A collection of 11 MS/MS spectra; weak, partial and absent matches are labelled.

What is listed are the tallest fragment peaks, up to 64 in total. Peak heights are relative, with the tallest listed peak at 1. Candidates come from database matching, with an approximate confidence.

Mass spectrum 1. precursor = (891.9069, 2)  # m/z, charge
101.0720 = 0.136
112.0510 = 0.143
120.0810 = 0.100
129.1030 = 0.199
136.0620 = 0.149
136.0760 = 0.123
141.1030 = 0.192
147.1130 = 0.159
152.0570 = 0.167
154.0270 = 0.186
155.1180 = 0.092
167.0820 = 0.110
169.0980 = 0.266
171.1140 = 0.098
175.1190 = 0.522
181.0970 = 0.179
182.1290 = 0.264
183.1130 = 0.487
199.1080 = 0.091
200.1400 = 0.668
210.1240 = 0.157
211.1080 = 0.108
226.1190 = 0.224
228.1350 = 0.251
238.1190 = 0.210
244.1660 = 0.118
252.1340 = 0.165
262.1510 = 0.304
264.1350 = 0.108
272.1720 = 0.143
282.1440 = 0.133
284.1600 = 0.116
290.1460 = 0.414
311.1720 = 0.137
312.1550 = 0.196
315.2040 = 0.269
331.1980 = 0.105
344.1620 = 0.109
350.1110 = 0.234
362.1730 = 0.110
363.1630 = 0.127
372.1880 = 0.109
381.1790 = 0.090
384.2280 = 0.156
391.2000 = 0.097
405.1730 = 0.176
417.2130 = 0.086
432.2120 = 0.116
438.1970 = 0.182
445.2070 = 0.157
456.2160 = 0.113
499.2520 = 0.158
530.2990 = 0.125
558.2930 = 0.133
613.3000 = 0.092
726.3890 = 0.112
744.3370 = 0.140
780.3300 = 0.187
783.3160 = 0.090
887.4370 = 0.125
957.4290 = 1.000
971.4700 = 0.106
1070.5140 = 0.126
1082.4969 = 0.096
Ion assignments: 147.11 y1, 315.20 y3, 228.14 b2, 129.10 y1-18, 384.23 y4-98, 499.25 y5-98, 744.34 y7-98, 971.47 y9-98, 210.12 b2-18, 211.11 b2-17, 311.17 b3-18, 312.16 b3-17, 456.22 b5-17, 101.07 a1, 200.14 a2
Rank 1: QVTSGIQNLNMDS[Phospho]PAK 0.90
Mass error: -1.5 ppm; Backbone bonds with an ion: 3 of 15; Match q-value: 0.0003; Protein match: Ribonucleoside-diphosphate reductase small chain (rnr-2, Q9C167)

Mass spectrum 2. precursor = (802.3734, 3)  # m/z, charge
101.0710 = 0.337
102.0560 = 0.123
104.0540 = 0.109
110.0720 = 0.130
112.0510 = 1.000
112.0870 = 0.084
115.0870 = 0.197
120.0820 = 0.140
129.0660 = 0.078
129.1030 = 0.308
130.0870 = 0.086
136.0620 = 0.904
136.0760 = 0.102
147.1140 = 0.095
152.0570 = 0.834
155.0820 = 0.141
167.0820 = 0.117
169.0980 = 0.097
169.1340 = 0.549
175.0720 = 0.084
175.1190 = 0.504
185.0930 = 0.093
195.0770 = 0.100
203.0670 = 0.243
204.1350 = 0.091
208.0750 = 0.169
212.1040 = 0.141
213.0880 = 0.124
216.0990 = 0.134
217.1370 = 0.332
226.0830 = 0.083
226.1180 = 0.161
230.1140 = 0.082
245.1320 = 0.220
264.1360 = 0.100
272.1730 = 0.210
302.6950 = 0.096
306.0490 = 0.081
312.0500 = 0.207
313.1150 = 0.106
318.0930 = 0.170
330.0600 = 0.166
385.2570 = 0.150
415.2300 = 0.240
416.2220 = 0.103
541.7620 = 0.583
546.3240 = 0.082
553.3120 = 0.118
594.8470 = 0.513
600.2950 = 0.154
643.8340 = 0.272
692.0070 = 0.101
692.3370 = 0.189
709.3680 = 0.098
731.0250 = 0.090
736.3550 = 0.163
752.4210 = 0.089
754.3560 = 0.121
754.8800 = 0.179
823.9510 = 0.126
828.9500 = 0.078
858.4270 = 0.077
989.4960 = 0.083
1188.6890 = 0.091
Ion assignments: 175.12 y1, 385.26 y3, 643.83 y11(2+), 692.34 y19(3+), 203.07 b2, 546.32 y10-98(2+), 1188.69 y11-98, 594.85 y11-98(2+), 823.95 y16-98(2+), 313.12 b3-18, 175.07 a2, 101.07 imm Q, 112.09 imm R-17
Rank 1: DSQDSQGSSQVPPSSIPRS[Phospho]PIR 0.65 or DSQDSQGSSQVPPS[Phospho]SIPRSPIR 0.15 or DSQDSQGSSQVPPSS[Phospho]IPRSPIR 0.10
Protein match: Uncharacterized protein (NCU07445, Q7SF09)

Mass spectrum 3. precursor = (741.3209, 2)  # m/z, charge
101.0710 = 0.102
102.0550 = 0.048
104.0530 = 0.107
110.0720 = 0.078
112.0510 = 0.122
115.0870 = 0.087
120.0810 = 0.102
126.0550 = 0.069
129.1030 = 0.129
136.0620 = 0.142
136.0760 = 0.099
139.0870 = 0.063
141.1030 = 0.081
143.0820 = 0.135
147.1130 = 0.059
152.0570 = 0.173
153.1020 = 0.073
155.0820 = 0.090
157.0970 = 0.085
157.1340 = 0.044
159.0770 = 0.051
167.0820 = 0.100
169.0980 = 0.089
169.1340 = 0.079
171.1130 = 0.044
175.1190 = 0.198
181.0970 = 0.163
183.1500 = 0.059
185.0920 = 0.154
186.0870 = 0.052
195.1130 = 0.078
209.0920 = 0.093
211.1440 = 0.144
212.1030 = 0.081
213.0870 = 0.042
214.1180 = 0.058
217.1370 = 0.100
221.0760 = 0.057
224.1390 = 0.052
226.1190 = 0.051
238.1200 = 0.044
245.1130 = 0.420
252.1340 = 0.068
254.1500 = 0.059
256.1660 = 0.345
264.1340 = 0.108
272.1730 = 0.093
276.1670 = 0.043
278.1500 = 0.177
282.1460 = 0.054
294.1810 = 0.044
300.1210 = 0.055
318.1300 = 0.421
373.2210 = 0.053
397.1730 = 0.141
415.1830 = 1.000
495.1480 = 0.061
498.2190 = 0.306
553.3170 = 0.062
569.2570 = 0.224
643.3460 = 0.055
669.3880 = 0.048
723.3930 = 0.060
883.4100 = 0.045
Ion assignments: 221.08 y2, 318.13 y3, 415.18 y4, 143.08 b2, 256.17 b3, 300.12 y3-18, 397.17 y4-18, 498.22 y5-98, 569.26 y6-98, 883.41 y10-98, 115.09 a2, 264.13 internal PPS-18, 282.15 internal PPS, 104.05 imm M
Rank 1: AAIMNGGSIAT[Phospho]PPSD 0.90 or AAIMNGGS[Phospho]IATPPSD 0.10
Mass error: +0.2 ppm; Backbone bonds with an ion: 5 of 14; Protein match: Clockswitch protein CSW-1 (crf10-1, Q7S159)

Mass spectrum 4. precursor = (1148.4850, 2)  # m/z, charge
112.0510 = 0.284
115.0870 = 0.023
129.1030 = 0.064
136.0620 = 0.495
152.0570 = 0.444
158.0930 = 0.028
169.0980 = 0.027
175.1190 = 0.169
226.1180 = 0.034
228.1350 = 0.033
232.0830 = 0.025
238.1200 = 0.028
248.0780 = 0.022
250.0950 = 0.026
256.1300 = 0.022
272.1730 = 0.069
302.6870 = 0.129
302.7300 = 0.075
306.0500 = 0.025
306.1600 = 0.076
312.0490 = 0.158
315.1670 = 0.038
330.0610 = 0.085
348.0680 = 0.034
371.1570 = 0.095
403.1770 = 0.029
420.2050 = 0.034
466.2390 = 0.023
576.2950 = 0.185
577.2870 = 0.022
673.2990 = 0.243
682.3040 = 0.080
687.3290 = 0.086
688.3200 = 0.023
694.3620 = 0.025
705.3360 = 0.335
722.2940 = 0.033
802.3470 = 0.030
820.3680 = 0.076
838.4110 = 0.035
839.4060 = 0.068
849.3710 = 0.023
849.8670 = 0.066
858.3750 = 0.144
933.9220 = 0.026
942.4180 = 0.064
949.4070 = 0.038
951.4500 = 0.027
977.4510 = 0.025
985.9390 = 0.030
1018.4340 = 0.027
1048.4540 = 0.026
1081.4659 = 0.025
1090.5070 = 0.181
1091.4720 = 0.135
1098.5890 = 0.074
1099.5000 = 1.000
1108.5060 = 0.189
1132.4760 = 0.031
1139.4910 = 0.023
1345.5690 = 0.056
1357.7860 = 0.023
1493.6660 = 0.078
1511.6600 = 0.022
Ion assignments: 175.12 y1, 306.16 y2, 420.21 y3, 576.30 y5, 705.34 y6, 820.37 y7, 949.41 y8, 722.29 y12(2+), 228.14 b2, 315.17 b3, 158.09 y1-17, 403.18 y3-17, 687.33 y6-18, 802.35 y7-18, 1018.43 y9-98, 1132.48 y10-98, 673.30 y12-98(2+), 858.38 y16-98(2+), 942.42 y18-98(2+), 985.94 y19-98(2+), 1493.67 b15-98, 1099.50 parent-98(2+), 1139.49 parent-18(2+), 169.10 internal PA, 226.12 internal APG, 238.12 internal SPA-18, 256.13 internal SPA, 371.16 internal PGTD
Rank 1: LNSPAPGTDGRNS[Phospho]EDEGVNMR 0.98
Mass error: -1.4 ppm; Backbone bonds with an ion: 10 of 20; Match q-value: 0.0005; Protein match: Conserved oligomeric Golgi complex subunit 4 (NCU11246, A7UW80)

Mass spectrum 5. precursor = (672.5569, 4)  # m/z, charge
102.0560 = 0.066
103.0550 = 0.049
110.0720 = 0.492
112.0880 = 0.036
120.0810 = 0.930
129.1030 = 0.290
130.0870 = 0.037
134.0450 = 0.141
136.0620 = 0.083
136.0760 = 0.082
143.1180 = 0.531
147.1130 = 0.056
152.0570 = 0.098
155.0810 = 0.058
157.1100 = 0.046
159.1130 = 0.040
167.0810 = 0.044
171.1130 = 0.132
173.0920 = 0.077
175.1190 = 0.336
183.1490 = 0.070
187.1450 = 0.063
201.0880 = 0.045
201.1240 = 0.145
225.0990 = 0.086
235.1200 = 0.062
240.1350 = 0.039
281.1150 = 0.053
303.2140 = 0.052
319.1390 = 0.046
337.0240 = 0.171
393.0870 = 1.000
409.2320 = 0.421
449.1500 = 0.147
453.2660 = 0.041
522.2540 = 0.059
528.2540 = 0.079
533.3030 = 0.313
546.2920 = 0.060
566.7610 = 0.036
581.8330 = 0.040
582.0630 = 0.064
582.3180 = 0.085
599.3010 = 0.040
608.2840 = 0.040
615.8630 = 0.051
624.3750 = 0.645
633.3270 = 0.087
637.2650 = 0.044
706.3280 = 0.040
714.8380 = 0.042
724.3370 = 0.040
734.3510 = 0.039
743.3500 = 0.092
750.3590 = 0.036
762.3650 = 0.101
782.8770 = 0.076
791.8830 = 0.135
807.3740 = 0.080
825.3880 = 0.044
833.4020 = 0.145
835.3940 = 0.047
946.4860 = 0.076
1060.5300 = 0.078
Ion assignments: 175.12 y1, 409.23 y3, 546.29 y4, 633.33 y5, 762.37 y6, 833.40 y7, 946.49 y8, 1060.53 y9, 599.30 y10(2+), 714.84 y13(2+), 743.35 y14(2+), 791.88 y15(2+), 528.25 y15(3+), 171.11 b2, 724.34 b8, 825.39 b9, 157.11 y1-18, 522.25 y9-17(2+), 734.35 y14-18(2+), 782.88 y15-18(2+), 706.33 b8-18, 807.37 b9-18, 143.12 a2, 102.06 imm E, 110.07 imm H, 112.09 imm R-17
Rank 1: GLGSSHGQTLS[Phospho]PGGSSHNLAESHPHR 0.75 or GLGSSHGQT[Phospho]LSPGGSSHNLAESHPHR 0.15
Protein match: MHD domain-containing protein (NCU04427, Q7RZ47)

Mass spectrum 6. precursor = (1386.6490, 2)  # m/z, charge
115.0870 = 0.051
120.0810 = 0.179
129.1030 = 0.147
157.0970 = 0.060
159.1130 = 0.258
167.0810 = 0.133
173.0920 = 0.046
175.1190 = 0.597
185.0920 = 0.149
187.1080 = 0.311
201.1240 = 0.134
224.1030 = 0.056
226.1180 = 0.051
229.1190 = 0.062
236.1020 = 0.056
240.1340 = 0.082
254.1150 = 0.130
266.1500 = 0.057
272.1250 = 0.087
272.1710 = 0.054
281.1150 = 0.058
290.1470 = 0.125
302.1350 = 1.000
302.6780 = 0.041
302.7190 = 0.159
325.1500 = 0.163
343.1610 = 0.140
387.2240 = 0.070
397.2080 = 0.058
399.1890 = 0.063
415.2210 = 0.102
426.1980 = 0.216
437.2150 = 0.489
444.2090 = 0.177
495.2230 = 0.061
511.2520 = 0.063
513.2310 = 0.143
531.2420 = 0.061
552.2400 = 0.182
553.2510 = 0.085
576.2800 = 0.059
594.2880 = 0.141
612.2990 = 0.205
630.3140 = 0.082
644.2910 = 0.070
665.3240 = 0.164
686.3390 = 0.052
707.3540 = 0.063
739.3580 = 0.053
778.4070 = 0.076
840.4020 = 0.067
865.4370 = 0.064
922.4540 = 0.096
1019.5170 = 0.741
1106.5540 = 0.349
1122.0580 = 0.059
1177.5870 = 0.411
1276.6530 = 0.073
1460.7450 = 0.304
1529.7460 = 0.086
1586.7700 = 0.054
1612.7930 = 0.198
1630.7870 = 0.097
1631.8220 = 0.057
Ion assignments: 175.12 y1, 290.15 y2, 437.22 y3, 552.24 y4, 665.32 y5, 778.41 y6, 865.44 y7, 922.45 y8, 1019.52 y9, 1106.55 y10, 1177.59 y11, 1276.65 y12, 1460.75 y14, 187.11 b2, 302.14 b3, 415.22 b4, 686.34 b7, 1529.75 y15-98, 1630.79 y16-98, 397.21 b4-18, 739.36 b8-18, 840.40 b9-18, 159.11 a2, 387.22 a4, 157.10 internal PS-28, 167.08 internal PS-18, 173.09 internal AT, 185.09 internal PS, 201.12 internal VT, 229.12 internal DL, 254.12 internal PSS-18, 272.13 internal PSS, 343.16 internal PSSA, 444.21 internal PSSAT, 531.24 internal PSSATS, 120.08 imm F
Rank 1: SVDLPSSATSVTS[Phospho]PSVASPGSILDFDR 0.90 or SVDLPSSATSVT[Phospho]SPSVASPGSILDFDR 0.05
Mass error: -2.5 ppm; Backbone bonds with an ion: 17 of 26; Protein match: DUF4045 domain-containing protein (NCU00219, Q7RXK8)

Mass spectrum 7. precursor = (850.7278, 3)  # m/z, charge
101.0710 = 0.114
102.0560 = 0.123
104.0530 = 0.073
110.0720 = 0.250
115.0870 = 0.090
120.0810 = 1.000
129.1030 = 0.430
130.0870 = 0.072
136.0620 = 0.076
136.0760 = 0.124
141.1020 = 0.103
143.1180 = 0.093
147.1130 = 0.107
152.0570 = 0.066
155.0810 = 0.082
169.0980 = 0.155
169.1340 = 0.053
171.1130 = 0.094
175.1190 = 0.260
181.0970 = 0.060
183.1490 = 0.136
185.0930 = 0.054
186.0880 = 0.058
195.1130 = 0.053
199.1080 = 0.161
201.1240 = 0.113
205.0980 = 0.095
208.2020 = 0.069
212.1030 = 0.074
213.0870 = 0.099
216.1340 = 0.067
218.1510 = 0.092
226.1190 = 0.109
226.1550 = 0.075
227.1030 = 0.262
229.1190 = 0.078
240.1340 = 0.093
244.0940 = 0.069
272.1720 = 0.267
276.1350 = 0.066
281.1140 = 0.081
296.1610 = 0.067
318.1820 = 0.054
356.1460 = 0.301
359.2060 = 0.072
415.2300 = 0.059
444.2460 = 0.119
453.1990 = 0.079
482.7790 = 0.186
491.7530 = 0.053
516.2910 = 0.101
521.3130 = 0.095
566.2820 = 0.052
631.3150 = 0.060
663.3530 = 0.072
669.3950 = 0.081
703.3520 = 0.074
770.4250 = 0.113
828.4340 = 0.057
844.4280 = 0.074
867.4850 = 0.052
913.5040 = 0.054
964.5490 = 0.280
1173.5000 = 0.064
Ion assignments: 175.12 y1, 359.21 y3, 770.43 b7, 867.49 b8, 491.75 b9(2+), 1173.50 y11-98, 102.06 imm E
Rank 1: LRGEKADPDIAIDEVS[Phospho]ESGEPSR 0.60 or LRGEKADPDIAIDEVSES[Phospho]GEPSR 0.30
Protein match: chitin synthase (chs-5, Q7RVP6)

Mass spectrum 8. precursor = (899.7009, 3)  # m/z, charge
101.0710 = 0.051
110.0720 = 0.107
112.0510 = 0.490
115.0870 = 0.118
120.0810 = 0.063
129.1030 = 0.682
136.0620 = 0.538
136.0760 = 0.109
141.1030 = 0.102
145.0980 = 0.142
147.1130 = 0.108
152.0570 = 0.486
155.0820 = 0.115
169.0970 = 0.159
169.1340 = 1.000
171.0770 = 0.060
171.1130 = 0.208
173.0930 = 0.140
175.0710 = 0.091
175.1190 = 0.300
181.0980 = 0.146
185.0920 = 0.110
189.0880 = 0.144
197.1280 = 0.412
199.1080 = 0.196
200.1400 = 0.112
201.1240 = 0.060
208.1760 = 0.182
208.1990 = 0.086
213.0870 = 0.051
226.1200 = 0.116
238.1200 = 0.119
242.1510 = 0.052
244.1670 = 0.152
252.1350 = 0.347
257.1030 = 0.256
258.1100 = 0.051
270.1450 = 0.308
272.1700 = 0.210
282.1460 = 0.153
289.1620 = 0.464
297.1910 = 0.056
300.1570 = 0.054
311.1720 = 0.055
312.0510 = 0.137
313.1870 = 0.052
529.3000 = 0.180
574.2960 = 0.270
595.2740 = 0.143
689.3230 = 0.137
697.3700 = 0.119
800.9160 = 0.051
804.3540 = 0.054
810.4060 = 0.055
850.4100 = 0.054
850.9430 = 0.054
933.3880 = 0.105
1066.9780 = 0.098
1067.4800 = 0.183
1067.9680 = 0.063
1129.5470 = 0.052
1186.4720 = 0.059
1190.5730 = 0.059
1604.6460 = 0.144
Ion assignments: 175.12 y1, 289.16 y2, 574.30 y5, 689.32 y6, 804.35 y7, 933.39 y8, 173.09 b2, 270.15 b3, 155.08 b2-18, 252.14 b3-18, 145.10 a2, 242.15 a3, 282.15 internal PTT-18, 297.19 internal KPA, 300.16 internal PTT, 529.30 internal PTTTK, 136.08 imm Y
Rank 1: ATPVPTTTKPASYS[Phospho]S[Phospho]DEDDGIDNR 0.20 or ATPVPTTTKPAS[Phospho]YSS[Phospho]DEDDGIDNR 0.15 or ATPVPTTTKPAS[Phospho]YS[Phospho]SDEDDGIDNR 0.10 or ATPVPT[Phospho]TTKPASYS[Phospho]SDEDDGIDNR 0.05

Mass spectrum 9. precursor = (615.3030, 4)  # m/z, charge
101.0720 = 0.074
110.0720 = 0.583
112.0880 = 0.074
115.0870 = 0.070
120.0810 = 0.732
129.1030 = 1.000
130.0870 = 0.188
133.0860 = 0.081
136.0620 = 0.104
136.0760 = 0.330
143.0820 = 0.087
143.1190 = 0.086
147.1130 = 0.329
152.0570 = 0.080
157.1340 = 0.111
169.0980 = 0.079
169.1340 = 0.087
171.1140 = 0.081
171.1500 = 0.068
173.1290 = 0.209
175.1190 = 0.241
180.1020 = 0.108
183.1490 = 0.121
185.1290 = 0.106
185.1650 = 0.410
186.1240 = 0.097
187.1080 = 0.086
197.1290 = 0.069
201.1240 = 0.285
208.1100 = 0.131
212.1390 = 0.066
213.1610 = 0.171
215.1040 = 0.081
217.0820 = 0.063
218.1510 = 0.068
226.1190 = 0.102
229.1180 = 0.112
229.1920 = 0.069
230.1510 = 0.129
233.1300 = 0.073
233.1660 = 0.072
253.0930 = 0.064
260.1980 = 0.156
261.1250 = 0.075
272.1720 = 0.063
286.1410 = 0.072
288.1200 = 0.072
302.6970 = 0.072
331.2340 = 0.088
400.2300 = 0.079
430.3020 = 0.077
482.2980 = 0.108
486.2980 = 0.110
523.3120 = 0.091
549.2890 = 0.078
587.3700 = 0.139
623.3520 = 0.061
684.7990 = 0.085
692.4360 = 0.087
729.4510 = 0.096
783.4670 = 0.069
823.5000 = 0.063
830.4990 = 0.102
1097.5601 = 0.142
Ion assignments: 147.11 y1, 260.20 y2, 331.23 y3, 430.30 y4, 729.45 y7, 830.50 y8, 230.15 b2, 684.80 b12(2+), 129.10 y1-18, 130.09 y1-17, 212.14 b2-18, 286.14 internal PST, 288.12 internal TDA, 110.07 imm H, 136.08 imm Y
Rank 1: TKSPSTHASY[Phospho]LDM[Oxidation]ITDAIVALK 0.30 or TKS[Phospho]PSTHASYLDM[Oxidation]ITDAIVALK 0.30 or TKSPSTHAS[Phospho]YLDM[Oxidation]ITDAIVALK 0.15 or TKSPS[Phospho]THASYLDM[Oxidation]ITDAIVALK 0.10

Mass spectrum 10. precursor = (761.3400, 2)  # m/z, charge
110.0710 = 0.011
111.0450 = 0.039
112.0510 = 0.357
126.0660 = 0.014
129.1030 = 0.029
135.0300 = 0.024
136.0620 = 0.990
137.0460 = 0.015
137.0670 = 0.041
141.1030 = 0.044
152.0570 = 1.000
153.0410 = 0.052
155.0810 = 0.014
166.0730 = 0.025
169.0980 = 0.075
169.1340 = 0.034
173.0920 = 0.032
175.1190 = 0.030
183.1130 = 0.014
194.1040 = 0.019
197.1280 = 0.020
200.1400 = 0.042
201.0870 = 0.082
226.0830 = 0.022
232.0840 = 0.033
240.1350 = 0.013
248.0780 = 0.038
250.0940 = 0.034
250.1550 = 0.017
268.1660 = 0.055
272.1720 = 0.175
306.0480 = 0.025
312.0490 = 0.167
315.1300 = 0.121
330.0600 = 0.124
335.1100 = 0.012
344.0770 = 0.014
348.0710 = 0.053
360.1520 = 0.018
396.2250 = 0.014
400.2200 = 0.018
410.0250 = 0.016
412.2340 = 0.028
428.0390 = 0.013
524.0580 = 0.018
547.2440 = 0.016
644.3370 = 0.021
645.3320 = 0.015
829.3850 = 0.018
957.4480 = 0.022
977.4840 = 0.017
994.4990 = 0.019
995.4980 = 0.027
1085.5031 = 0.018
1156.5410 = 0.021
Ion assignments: 175.12 y1, 272.17 y2, 169.10 b2, 268.17 b3, 396.23 b5, 412.23 y4-98, 829.39 y9-98, 957.45 y11-98, 1085.50 y13-98, 1156.54 y14-98, 250.16 b3-18, 141.10 a2
Rank 1: APVAGAGASGASDGT[Phospho]PR 0.70 or APVAGAGAS[Phospho]GASDGTPR 0.10 or APVAGAGASGAS[Phospho]DGTPR 0.10
Protein match: 26S proteasome regulatory subunit RPN2 (rpn-2, Q7S0G3)

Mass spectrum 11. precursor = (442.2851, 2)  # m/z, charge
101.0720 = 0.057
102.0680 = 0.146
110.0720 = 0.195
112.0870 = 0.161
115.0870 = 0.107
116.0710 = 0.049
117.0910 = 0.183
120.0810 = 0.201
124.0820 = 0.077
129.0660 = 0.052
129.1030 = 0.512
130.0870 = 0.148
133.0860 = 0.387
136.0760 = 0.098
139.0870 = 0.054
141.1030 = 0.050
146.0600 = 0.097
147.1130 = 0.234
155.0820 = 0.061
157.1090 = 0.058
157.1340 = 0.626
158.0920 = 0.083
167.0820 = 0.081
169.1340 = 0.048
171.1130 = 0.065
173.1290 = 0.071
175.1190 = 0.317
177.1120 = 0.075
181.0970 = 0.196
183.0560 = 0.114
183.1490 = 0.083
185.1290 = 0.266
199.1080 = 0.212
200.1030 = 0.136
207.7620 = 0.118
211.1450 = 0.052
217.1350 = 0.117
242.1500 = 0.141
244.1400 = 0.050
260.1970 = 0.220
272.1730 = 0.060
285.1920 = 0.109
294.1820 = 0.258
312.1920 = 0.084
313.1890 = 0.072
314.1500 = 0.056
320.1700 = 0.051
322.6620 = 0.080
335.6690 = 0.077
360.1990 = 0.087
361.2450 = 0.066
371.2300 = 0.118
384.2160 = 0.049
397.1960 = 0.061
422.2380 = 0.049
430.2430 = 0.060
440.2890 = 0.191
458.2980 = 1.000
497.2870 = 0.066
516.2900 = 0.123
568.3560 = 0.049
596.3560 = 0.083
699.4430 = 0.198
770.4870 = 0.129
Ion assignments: 147.11 y1, 260.20 y2, 361.25 y3, 458.30 y4, 699.44 y7, 185.13 b2, 242.15 b3, 313.19 b4, 129.10 y1-18, 130.09 y1-17, 440.29 y4-18, 157.13 a2, 285.19 a4, 200.10 internal AGA, 294.18 internal IPT-18, 312.19 internal IPT
Rank 1: IAGAIPTIK 0.99
Mass error: +2.0 ppm; Backbone bonds with an ion: 7 of 8; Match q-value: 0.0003; Protein match: Phosphoglycerate kinase (pgk-1, P38667)

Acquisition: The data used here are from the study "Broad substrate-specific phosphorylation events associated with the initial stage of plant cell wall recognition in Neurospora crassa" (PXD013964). The analysed material came from Neurospora crassa. Mycelia lysed, reduced, alkylated, trypsin digested, C18 desalted; 200 µg peptides enriched for phosphopeptides by Fe3+-NTA IMAC; label-free LC-MS/MS on Q Exactive (HF) for global and phospho-proteome. The proteins underwent trypsin digestion.